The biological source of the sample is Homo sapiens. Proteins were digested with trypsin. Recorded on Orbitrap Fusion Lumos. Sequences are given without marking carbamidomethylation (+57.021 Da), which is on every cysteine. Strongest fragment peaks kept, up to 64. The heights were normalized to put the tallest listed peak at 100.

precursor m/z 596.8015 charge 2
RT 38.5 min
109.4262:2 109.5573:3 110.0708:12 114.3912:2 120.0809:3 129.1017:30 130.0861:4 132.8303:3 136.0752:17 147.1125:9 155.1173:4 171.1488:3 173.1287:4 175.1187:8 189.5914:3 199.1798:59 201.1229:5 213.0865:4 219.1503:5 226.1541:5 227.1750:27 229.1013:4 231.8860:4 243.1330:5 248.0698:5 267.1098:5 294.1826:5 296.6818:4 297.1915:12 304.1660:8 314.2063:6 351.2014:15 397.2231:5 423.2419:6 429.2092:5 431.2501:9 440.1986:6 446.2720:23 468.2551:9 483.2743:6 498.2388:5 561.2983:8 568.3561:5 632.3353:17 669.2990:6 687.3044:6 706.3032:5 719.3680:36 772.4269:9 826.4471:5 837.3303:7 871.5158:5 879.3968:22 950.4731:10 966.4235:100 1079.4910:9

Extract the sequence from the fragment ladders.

Precursor record: m/z 596.8015 | charge 2+ | neutral mass 1191.588 Da.

y ladder, starting at 19.018 for water plus a proton, read from the C-terminus:
y1 175.1187: +156.1009 = R
y? 446.2720: +271.1533 = an open gap
y? 561.2983: +115.0263 = D
y? 632.3353: +71.0370 = A
y? 719.3680: +87.0327 = S
y? 879.3968: +160.0288 = C(+57.02)
y? 966.4235: +87.0267 = S
Last y ion to whole peptide (MH+): 226.17 = tentatively L/I + L/I

b ladder as read from the N-terminus, with a proton (1.007) as the base:
b2 227.1750: +226.1677 = tentatively L/I + L/I
b3 314.2063: +87.0313 = S

These steps get as far as (226.1677 Da)SCSAD(271.1533 Da)R, leaving the gaps open.

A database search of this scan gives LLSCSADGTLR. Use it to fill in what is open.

- LL: calculated 226.168, observed 226.1677
- GTL: calculated 271.153, observed 271.1533
Whole peptide: calculated 1191.592 Da, measured 1191.588.

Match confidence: high, 99%
Fragment annotation: 173.1287 is int. LS-CO, 175.1187 is y1, 199.1798 is a2, 201.1229 is int. LS, 227.1750 is b2, 248.0698 is int. SC, 314.2063 is b3, 440.1986 is y8++, 446.2720 is y4, 561.2983 is y5, 632.3353 is y6, 719.3680 is y7, 879.3968 is y8, 966.4235 is y9